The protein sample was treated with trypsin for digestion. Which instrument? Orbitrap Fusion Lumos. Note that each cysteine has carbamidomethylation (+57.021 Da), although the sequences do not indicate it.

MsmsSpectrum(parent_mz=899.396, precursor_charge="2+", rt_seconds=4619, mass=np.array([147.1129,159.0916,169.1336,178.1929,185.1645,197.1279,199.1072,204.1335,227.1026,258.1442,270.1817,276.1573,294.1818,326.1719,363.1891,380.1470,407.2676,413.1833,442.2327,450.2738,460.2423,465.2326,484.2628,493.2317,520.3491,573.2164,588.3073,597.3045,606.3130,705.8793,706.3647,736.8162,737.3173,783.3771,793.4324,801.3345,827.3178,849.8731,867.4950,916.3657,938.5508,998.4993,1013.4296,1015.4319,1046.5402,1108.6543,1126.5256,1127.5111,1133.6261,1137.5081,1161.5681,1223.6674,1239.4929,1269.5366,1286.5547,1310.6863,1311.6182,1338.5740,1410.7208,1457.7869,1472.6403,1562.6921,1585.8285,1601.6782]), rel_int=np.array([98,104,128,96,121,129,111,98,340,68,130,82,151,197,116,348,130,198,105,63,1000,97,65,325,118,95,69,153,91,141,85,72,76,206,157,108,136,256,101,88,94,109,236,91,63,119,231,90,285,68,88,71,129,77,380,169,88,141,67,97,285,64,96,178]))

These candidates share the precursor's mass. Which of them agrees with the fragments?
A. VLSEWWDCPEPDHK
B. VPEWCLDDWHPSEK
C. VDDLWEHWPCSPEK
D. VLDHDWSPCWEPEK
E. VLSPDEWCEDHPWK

B; VPEWCLDDWHPSEK. Looking at matched b and y ions, we get 2 for A, 18 for B, 5 for C, 3 for D and 2 for E.

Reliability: 99%
Ion assignments:
  147.11 y1+
  159.09 W immonium
  169.13 a2+
  197.13 b2+
  199.11 internal-PE-CO
  227.10 internal-PE
  258.14 y2-H2O+
  276.16 y2+
  326.17 b3+
  363.19 y3+
  413.18 internal-PEW
  442.23 y4-H2O+
  460.24 y4+
  573.22 internal-PEWC
  597.30 y5+
  736.82 y11++
  737.32 y11++ M+1
  783.38 y6+
  801.33 y12++
  849.87 y13++
  1013.43 y8+
  1015.43 b8+
  1126.53 y9+
  1269.54 y10-NH3+
  1286.55 y10+
  1338.57 b10+
  1472.64 y11+
  1601.68 y12+